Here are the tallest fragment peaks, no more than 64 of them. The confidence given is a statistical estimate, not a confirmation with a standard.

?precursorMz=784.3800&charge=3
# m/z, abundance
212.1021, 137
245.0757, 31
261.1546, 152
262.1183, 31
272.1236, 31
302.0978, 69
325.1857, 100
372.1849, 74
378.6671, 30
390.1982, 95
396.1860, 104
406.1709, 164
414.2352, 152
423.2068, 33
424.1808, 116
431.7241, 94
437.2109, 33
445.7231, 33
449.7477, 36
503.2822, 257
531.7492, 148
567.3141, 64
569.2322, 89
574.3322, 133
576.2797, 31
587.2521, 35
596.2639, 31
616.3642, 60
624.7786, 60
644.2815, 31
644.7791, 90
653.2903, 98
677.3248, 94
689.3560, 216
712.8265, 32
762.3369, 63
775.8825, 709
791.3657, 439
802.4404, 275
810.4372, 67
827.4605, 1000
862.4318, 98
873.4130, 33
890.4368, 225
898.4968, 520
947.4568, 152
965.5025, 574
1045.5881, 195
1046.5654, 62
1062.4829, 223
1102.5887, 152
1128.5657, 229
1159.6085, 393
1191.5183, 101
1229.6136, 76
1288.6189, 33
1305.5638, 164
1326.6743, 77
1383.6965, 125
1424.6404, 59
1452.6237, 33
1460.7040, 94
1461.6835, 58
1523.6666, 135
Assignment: (ac)-YGKDATNVGDEGGFAPNILENK
Match confidence: 0.90
PTMs: acetylation on the N-terminus
Monoisotopic mass: 2350.1077 Da
Mass error: +4.4 ppm
Explained intensity: 37%
Bond coverage: 9 of 21
Neutral mass: 2350.118 Da
Stretches of unproven order: Y1-V8, G9-E11, G13-F14, P16-N17, N21-K22
Fragment assignments:
ion	m/z
y7	827.4605
y8	898.4968
y11	1159.6085
y4	503.2822
y2	261.1546
y10	1102.5887
y7++	414.2352
int. PNI	325.1857
y3	390.1982
y14	1460.7040
b13-H2O++	644.7791
y3-H2O	372.1849
int. GDE	302.0978
y7-NH3	810.4372
int. PNILE	567.3141
y5	616.3642
y8++	449.7477
b8-H2O++	437.2109
b8-H2O	873.4130
int. VGD	272.1236
int. GGF	262.1183

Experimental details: This sample is of Homo sapiens origin. The sample: material: exosomes (extracellular vesicles) from AML blasts; clinical group: acute myeloid leukemia; method: LC-MS/MS, Q Exactive. Digest: trypsin. The fragments were produced by HCD.